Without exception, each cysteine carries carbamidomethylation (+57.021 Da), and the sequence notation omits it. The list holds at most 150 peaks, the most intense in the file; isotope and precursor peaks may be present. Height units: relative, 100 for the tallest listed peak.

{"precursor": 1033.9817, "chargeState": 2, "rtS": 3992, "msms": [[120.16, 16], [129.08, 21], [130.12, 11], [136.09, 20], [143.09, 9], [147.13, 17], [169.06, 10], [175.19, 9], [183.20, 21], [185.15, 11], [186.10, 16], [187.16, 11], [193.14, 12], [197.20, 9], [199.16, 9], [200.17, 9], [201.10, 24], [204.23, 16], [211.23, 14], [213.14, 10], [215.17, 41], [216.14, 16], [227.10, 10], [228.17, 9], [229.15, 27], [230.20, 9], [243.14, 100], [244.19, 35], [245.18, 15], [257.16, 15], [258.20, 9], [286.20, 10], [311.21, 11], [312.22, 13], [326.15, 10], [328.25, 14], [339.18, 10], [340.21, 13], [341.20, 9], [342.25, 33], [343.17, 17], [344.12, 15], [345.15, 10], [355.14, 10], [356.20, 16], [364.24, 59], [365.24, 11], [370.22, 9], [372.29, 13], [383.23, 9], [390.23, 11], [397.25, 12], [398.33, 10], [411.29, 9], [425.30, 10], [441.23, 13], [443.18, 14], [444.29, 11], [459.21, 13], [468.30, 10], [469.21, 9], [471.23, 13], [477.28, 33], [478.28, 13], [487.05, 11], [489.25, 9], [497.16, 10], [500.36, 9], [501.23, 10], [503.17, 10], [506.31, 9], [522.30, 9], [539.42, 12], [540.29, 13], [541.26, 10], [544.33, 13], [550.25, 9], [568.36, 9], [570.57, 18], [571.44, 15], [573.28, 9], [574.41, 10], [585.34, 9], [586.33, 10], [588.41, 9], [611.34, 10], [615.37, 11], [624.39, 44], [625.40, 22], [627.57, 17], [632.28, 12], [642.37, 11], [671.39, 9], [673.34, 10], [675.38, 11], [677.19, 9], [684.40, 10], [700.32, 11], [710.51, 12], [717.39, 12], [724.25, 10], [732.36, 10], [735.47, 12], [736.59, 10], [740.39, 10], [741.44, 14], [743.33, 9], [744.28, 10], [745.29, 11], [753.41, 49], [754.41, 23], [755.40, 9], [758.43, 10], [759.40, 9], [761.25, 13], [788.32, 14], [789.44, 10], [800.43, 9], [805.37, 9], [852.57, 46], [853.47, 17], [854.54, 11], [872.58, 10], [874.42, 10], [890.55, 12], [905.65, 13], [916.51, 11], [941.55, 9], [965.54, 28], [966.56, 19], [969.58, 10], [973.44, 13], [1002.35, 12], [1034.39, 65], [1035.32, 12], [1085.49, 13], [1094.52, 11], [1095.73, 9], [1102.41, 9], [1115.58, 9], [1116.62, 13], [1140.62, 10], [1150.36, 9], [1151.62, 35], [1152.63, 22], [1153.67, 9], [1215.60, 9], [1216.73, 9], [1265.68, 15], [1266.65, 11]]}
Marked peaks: 120.16 is immonium F, 147.13 is y1, 204.23 is y2, 215.17 is a2, 243.14 is b2, 342.25 is b3, 364.24 is y3, 365.24 is y3 iso1, 471.23 is b4, 477.28 is y4, 478.28 is y4 iso1, 586.33 is b5, 624.39 is y5, 625.40 is y5 iso1, 673.34 is a6, 753.41 is y6, 754.41 is y6 iso1, 852.57 is y7, 853.47 is y7 iso1, 916.51 is b8, 965.54 is y8, 966.56 is y8 iso1, 973.44 is b9, 1085.49 is b10-NH3, 1094.52 is y9, 1102.41 is b10, 1151.62 is y10, 1152.63 is y10 iso1, 1215.60 is b11, 1265.68 is y11, 1266.65 is y11 iso1
Shortlist: {"IEVEDDTNGEIVEFLCGK": 0.99}
PTMs: only the fixed ones; Formula: C88H139N21O34S; Bond coverage: 15 of 17; Source protein: Uncharacterized protein (A0A913YAQ1); Protein's organism: Exaiptasia diaphana; Precursor neutral mass: 2065.949 Da; Stretches of unproven order: I1-E2, D6-T7

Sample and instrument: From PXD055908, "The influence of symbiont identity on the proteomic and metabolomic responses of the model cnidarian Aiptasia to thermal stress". Biological source: Exaiptasia diaphana. Experimental condition: material: host tissue fraction (symbionts removed). Enzymatic digestion was performed using trypsin. Recorded with HCD fragmentation (instrument: Orbitrap Fusion Lumos). MS2 resolution: low (0.5 m/z tolerance).